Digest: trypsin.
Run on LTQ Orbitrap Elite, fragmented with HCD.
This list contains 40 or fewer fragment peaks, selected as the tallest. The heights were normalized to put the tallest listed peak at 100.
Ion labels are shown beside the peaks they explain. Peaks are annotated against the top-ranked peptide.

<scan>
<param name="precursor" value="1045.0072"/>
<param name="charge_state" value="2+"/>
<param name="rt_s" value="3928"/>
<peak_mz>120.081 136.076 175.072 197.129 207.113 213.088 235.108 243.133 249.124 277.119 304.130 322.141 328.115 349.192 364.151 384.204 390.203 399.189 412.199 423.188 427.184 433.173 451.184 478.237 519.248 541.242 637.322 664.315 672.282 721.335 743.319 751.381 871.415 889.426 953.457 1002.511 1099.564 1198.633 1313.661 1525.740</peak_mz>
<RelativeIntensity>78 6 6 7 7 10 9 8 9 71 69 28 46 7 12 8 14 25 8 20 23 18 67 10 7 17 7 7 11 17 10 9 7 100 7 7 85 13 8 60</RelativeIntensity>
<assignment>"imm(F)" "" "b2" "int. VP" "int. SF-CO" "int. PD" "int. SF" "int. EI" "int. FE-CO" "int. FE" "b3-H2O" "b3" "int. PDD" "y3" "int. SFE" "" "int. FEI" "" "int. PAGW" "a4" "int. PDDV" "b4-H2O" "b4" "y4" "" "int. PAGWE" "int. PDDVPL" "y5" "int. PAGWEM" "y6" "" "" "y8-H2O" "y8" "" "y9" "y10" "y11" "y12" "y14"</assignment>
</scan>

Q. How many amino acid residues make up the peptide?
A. 19 amino acid residues.

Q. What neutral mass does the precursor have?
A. 2088.000 Da, the result of (m/z minus 1.00728) times 2.

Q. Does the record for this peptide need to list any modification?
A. Modifications to report: none.

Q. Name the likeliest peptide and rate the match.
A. SSFEIPDDVPLPAGWEMAK
Confidence: almost certain

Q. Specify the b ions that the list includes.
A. b2, b3 and b4.